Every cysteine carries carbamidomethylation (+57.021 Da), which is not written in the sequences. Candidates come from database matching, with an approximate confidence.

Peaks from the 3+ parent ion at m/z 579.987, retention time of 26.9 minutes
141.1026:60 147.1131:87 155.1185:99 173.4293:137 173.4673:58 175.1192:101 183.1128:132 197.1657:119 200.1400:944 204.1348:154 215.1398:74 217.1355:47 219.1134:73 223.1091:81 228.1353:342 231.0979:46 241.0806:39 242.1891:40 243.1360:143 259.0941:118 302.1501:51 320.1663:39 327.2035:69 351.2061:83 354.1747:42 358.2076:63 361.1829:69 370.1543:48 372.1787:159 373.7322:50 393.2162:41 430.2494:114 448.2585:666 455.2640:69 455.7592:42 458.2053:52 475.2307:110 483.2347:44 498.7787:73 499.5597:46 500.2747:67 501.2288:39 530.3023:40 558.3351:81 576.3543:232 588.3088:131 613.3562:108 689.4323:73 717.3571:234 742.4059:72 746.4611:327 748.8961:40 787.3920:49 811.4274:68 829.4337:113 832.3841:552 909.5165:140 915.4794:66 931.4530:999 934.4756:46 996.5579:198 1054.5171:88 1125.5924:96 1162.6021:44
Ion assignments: y1+ at 147.1131; y2+ at 204.1348; y3+ at 351.2061; y4+ at 448.2585; y5+ at 576.3543; y6+ at 689.4323; y7+ at 746.4611; y7++ at 373.7322; y8+ at 909.5165; y8++ at 455.2640; y9+ at 996.5579; y9++ at 498.7787; y10+ at 1125.5924; y13++ at 748.8961; b2+ at 242.1891; b4+ at 500.2747; b5+ at 613.3562; b6+ at 742.4059; b7+ at 829.4337; b10+ at 1162.6021; y4-H2O+ at 430.2494; b7-H2O+ at 811.4274; int(PFG) at 302.1501; int(IEE) at 372.1787
Top candidate: KIEELESYGIKPFGK (very high)
Intensity explained: 36%
Backbone bonds with an ion: 12 of 14
Protein match: Lysine--tRNA ligase (lysS, Q8RG52)
Order not shown by the fragments: K1-I2
Probably mixed in: NIVDELNGER (2+, m/z 579.79): y1+ at 175.1192; b2+ at 228.1353; b3+ at 327.2035; y3+ at 361.1829; y4+ at 475.2307; y5+ at 588.3088; y6+ at 717.3571; y7+ at 832.3841; y8+ at 931.4530

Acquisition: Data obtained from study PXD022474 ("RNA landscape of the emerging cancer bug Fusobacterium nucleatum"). The sample was prepared from Fusobacterium nucleatum subsp. nucleatum ATCC 23726. Sample conditions: strain: ATCC 23726. Protease used: trypsin. Instrument and fragmentation method: Orbitrap Fusion, HCD.